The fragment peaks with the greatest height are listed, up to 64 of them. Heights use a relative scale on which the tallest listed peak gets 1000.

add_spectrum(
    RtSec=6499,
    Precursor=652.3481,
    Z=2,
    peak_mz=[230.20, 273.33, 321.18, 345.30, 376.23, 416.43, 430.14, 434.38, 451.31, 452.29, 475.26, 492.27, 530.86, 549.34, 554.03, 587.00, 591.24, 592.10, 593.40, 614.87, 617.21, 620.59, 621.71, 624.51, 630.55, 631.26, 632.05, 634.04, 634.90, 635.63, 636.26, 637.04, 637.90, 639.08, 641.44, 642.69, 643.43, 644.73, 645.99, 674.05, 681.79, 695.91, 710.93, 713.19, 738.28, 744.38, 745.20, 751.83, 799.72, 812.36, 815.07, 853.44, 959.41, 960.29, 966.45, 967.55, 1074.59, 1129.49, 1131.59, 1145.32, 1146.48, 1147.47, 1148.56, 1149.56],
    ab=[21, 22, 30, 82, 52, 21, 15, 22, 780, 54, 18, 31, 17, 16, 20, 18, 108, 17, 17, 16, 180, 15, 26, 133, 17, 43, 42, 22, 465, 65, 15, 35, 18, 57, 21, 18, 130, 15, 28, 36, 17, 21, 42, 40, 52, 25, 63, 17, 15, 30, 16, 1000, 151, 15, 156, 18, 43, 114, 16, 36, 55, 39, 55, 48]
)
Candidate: [TMT6plex]-DFVFDIYR, confident, 99%
Elemental formula: C60[13C]4H91N12[15N]O16 | Error: +0.4 ppm | Share of listed intensity explained: 58% | Cleavages seen: 7 of 7 | Organism: Mus musculus | Order not fixed by the main ion series: none
Matched peaks: 321.18 y2-NH3, 345.30 b1, 451.31 y3, 452.29 y3 13C, 492.27 b2, 591.24 b3, 592.10 b3 13C, 643.43 parent-H2O++, 713.19 y5, 738.28 b4, 812.36 y6, 853.44 b5, 959.41 y7, 960.29 y7 13C, 966.45 b6, 967.55 b6 13C, 1129.49 b7

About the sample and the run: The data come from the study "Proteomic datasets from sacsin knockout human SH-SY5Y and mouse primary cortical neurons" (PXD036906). The biological material was derived from Mus musculus. The protease here was trypsin. Peptides were fragmented with CID. Fragments were measured at unit resolution, so match them within 0.5 m/z.